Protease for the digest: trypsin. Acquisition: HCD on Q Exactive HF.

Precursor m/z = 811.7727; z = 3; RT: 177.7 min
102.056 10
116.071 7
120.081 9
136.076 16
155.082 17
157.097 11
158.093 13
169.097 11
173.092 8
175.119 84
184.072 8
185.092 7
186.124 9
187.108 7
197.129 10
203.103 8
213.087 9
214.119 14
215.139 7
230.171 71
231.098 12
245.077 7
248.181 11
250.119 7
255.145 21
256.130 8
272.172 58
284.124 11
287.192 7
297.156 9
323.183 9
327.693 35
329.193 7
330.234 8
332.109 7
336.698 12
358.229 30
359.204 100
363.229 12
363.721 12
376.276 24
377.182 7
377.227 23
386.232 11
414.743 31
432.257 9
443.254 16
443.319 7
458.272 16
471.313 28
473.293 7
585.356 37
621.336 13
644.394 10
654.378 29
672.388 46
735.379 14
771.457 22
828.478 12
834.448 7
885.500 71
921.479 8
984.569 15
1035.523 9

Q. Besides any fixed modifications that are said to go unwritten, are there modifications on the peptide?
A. Yes, it bears a TMT 6/10/11-plex tag on the N-terminus.

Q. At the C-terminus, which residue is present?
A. Arginine, written R.

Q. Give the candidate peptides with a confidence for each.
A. (tmt)-GALNSVGGVATEINSVNYVSPR [99%]

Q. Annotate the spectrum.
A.
m/z 359.204: y3+
m/z 175.119: y1+
m/z 230.171: whole tag
m/z 885.500: b8+
m/z 272.172: y2+
m/z 672.388: b5+
m/z 585.356: b4+
m/z 358.229: b2+
m/z 654.378: b5-H2O+
m/z 471.313: b3+
m/z 771.457: b6+
m/z 255.145: y2-NH3+
m/z 155.082: internal AT-H2O
m/z 458.272: y4+
m/z 136.076: immonium Y
m/z 984.569: b9+
m/z 214.119: internal VN
m/z 735.379: y6+
m/z 621.336: y5+
m/z 158.093: y1-NH3+
m/z 828.478: b7+
m/z 231.098: internal TE
m/z 157.097: internal VG
m/z 169.097: internal SV-H2O
m/z 644.394: a5+
m/z 102.056: immonium E
m/z 213.087: internal TE-H2O
m/z 1035.523: y9+
m/z 186.124: internal VN-CO
m/z 173.092: internal AT
m/z 203.103: internal TE-CO
m/z 330.234: a2+
m/z 921.479: y8+
m/z 834.448: y7+
m/z 287.192: b1+
m/z 185.092: internal SP
m/z 377.182: internal VNY
m/z 187.108: internal SV
m/z 443.319: a3+

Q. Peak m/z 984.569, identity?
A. That's b9+ at m/z 984.569, in other words the first 9 residues (GALNSVGGV), charge 1+.

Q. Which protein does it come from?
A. Photosystem II CP43 reaction center protein (psbC, Q4G396), residues 400 to 421.

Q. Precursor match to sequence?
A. A theoretical m/z of 811.7694 puts the error at +4.1 ppm.